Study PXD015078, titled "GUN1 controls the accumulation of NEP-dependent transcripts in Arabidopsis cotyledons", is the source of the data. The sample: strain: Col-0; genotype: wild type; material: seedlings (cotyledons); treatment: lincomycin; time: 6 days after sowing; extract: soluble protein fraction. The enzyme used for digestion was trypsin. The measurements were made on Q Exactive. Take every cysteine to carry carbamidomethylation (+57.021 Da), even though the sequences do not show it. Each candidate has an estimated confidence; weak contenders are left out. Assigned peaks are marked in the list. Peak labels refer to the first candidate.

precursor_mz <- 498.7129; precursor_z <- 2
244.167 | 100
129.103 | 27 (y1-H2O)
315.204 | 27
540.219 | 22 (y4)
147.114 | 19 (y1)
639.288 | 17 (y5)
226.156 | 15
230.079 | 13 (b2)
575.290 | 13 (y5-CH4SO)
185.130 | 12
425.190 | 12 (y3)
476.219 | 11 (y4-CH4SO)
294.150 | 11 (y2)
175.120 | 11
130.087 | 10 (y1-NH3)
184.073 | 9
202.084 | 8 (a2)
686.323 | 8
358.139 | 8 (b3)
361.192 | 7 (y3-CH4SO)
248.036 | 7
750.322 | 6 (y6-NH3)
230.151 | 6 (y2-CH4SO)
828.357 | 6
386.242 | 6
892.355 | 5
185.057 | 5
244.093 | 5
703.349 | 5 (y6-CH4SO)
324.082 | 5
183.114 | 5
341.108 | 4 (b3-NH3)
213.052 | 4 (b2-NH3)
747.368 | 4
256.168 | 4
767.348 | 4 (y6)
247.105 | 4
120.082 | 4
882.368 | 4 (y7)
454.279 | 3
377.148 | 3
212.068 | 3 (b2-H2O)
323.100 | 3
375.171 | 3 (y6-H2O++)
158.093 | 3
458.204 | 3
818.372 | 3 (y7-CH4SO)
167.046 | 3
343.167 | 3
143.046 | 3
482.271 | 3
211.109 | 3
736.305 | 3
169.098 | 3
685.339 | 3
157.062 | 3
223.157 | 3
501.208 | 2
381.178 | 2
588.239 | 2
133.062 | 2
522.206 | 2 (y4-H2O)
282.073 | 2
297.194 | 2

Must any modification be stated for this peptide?
Yes, it carries oxidation on M7.

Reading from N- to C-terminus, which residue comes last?
Lysine, symbol K.

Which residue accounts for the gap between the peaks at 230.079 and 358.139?
They sit 128.060 apart, and that matches glutamine (Q) (residue mass 128.059).

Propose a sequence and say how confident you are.
1. NDQVDMM(ox)K - 0.95

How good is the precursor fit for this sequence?
Taking 498.7099 as the calculated m/z, the error equals +6.0 ppm.

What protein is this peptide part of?
Nucleic acid-binding, OB-fold-like protein (At1g10590, Q9XIJ0), residues 88 to 95.

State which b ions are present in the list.
b2 and b3.

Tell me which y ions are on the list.
y1, y2, y3, y4, y5, y6 and y7.